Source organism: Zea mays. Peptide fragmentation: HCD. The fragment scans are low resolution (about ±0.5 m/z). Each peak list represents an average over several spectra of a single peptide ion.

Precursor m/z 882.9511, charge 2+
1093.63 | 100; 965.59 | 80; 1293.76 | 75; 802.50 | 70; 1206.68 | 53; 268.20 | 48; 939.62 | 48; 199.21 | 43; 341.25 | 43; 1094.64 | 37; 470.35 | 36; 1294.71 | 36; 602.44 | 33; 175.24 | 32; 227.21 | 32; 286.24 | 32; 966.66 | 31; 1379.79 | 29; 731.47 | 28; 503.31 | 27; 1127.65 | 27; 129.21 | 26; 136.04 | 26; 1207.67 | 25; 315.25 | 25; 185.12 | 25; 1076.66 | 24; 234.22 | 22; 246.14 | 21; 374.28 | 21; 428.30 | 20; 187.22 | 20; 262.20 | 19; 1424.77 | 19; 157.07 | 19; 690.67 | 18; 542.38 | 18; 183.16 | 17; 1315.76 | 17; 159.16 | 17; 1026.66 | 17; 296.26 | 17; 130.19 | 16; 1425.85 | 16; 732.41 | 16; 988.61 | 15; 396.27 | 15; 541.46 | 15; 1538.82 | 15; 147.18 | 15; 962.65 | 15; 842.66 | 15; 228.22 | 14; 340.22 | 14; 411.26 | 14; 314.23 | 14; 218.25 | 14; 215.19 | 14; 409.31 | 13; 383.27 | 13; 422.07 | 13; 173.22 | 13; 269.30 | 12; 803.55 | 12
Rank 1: LLNMSLQYAEVEAQR [99%]
Elemental formula: C76H125N21O25S
Calculated monoisotopic mass: 1763.8876 Da
Intensity explained: 57%
Residues the ladder does not order: A13-Q14
Annotated peaks:
136.04	imm Y
175.24	y(1)
199.21	a(2)
227.21	b(2)
286.24	y(2)-17
341.25	b(3)
374.28	y(3)
503.31	y(4)
541.46	b(5)-18
542.38	b(5)-17
602.44	y(5)
731.47	y(6)
732.41	y(6) M+1
802.50	y(7)
803.55	y(7) M+1
965.59	y(8)
966.66	y(8) M+1
1076.66	y(9)-17
1093.63	y(9)
1094.64	y(9) M+1
1206.68	y(10)
1207.67	y(10) M+1
1293.76	y(11)
1294.71	y(11) M+1
1424.77	y(12)
1425.85	y(12) M+1
1538.82	y(13)